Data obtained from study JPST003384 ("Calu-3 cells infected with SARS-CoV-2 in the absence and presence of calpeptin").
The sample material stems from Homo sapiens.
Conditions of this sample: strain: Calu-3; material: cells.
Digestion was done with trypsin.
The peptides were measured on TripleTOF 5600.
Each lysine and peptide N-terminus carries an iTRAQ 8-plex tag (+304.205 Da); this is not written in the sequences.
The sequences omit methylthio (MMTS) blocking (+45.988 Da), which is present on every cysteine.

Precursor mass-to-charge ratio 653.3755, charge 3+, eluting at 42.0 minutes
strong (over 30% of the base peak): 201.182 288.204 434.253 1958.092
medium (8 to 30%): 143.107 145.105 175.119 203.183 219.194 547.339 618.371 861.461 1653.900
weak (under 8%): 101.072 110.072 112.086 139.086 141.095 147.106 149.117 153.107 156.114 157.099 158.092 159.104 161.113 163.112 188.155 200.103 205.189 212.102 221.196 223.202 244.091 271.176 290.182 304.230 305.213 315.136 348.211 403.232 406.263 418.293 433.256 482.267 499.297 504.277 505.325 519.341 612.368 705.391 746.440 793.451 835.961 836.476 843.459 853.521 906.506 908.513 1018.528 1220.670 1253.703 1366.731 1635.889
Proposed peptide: LSAEERDQLLPNLR
Assignment confidence: 0.75
Runners-up: n/a
Neutral mass: 1957.105 Da
Peak identities: 101.072 (imm. Q); 112.086 (imm. R-NH3); 158.092 (y(1)-NH3); 175.119 (y(1)); 271.176 (y(2)-NH3); 288.204 (y(2)); 305.213 (tag ion); 418.293 (b(1)); 482.267 (y(4)-NH3); 499.297 (y(4)); 505.325 (b(2)); 835.961 (b(12)++); 853.521 (y(7)); 1253.703 (y(10)); 1653.900 (b(12)-NH3); 1958.092 (prec)